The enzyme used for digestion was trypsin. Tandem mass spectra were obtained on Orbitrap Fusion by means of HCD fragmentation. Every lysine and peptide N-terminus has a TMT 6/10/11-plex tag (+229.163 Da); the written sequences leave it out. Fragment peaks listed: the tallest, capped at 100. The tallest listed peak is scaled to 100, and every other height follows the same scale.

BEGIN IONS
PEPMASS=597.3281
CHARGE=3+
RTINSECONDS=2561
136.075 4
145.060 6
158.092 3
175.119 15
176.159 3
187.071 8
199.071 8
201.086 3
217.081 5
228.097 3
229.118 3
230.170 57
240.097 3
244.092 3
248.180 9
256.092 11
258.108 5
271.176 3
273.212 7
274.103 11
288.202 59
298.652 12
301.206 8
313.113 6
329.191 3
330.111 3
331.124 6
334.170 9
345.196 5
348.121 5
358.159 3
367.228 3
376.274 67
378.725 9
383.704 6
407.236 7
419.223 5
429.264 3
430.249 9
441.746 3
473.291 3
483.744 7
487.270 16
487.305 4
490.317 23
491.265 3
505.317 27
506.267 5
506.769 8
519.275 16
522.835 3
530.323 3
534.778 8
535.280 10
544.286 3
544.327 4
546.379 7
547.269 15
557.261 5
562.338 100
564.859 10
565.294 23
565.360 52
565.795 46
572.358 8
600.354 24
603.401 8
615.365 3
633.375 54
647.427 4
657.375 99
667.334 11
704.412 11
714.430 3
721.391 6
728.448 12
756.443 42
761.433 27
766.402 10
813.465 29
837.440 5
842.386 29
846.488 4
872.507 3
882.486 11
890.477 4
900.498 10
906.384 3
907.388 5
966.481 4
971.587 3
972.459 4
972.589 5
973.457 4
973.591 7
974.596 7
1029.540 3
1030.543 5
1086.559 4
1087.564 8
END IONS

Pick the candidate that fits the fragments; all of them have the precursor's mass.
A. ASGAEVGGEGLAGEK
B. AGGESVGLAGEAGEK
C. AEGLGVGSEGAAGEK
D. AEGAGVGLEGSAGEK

C

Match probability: 99%
Annotation: internal GS = 145.060 | internal EG = 187.071 | internal SE-18 = 199.071 | internal SE = 217.081 | whole tag = 230.170 | internal EGA-18 = 240.097 | internal GSE-18 = 256.092 | internal EGA = 258.108 | a_1 = 273.212 | internal GSE = 274.103 | b_1 = 301.206 | internal GSEG = 331.124 | y_1 = 376.274 | b_2 = 430.249 | b_3 = 487.270 | y_2-18 = 487.305 | y_2 = 505.317 | y_3-18 = 544.327 | y_3 = 562.338 | a_4 = 572.358 | b_4 = 600.354 | y_4-18 = 615.365 | y_4 = 633.375 | b_5 = 657.375 | y_5 = 704.412 | a_6 = 728.448 | b_6 = 756.443 | y_6 = 761.433 | b_7 = 813.465 | a_8 = 872.507 | b_8-18 = 882.486 | y_7 = 890.477 | b_8 = 900.498 | b_9 = 1029.540 | b_10 = 1086.559